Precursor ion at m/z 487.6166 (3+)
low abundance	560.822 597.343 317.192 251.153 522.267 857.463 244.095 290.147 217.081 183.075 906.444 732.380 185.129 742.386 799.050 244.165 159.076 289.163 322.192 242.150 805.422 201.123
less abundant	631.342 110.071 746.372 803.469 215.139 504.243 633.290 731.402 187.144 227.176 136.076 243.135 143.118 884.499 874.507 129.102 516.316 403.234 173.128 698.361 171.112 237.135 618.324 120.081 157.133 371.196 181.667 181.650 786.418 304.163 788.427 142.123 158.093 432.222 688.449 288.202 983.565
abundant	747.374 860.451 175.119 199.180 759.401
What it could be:
1. LQVHVTSVTHAIR	fairly confident, 90%
Molecular formula: C64H109N21O18 | Share of listed intensity explained: 14% | Bond coverage: 7 of 12 | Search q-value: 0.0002 | From protein: Possible transcriptional regulatory protein (Rv0737, I6Y8K3) | Neutral mass: 1459.828 Da | Order taken from the database: L1-Q2, T6-V8, T9-A11
Fragment matches: 110.071 = imm. H, 158.093 = y1-NH3, 175.119 = y1, 242.150 = b2, 288.202 = y2, 560.822 = y10++, 597.343 = y5, 884.499 = y8, 983.565 = y9

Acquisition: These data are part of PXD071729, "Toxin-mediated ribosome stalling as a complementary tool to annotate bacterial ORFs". Organism of origin: Mycobacterium tuberculosis H37Rv. Digestion of the proteins employed trypsin. The instrument was Orbitrap Eclipse.